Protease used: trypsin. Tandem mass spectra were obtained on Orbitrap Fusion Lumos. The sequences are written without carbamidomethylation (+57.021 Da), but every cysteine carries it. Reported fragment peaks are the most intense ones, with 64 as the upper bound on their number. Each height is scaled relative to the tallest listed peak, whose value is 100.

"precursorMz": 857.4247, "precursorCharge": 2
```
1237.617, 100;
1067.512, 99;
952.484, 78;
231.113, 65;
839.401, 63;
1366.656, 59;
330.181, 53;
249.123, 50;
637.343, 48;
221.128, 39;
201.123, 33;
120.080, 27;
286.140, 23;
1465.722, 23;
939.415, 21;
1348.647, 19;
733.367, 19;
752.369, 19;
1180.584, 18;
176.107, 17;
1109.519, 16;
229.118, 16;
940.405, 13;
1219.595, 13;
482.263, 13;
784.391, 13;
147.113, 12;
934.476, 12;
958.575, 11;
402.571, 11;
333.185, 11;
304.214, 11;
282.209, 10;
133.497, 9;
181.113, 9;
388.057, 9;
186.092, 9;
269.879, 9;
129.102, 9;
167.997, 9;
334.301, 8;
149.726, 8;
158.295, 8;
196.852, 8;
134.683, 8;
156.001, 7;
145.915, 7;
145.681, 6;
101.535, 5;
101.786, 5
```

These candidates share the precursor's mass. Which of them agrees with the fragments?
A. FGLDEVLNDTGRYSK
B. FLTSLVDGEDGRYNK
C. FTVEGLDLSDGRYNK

Option C.

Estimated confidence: very strong
Fragment annotation:
| m/z | ion |
|---|---|
| 147.113 | y1 |
| 637.343 | y5 |
| 752.369 | y6 |
| 839.401 | y7 |
| 952.484 | y8 |
| 1067.512 | y9 |
| 1237.617 | y11 |
| 1366.656 | y12 |
| 1465.722 | y13 |
| 733.367 | y13^2+ |
| 249.123 | b2 |
| 129.102 | y1-H2O |
| 934.476 | y8-H2O |
| 1219.595 | y11-H2O |
| 1348.647 | y12-H2O |
| 231.113 | b2-H2O |
| 330.181 | b3-H2O |
| 221.128 | a2 |
| 201.123 | int(TV) |
| 229.118 | int(VE) |
| 286.140 | int(VEG) |
| 120.080 | imm. F |